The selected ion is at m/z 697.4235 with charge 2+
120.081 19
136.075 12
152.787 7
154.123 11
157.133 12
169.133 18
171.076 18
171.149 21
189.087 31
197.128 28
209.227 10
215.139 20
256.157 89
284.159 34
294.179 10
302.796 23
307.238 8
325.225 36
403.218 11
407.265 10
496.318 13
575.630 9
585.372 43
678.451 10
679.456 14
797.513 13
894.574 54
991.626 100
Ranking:
1. STLTPPVLPLTVR (fairly high, 90%)
PTMs: none; Error: -1.1 ppm; Intensity explained: 57%; Cleavages seen: 4 of 12; Precursor neutral mass: 1392.832 Da; Specificity: one end was not made by the enzyme; Residues whose order the peaks leave open: S1-T2, L3-T4, P6-L8, P9-R13
Interpreted peaks: internal-PV-28 = 169.133, b2-18 = 171.076, b2 = 189.087, internal-PV = 197.128, internal-TL = 215.139, b3-18 = 284.159, internal-PPV = 294.179, b4 = 403.218, internal-PPVL = 407.265, y9^2 = 496.318, y5 = 585.372, y8 = 894.574, y9 = 991.626

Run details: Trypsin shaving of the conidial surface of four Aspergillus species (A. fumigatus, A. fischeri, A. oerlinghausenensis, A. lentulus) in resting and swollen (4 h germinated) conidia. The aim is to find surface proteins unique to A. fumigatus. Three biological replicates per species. Sample details: material: conidial surface peptides (trypsin shaving); medium: potato dextrose agar. enzyme=trypsin. Spectra from Q Exactive HF.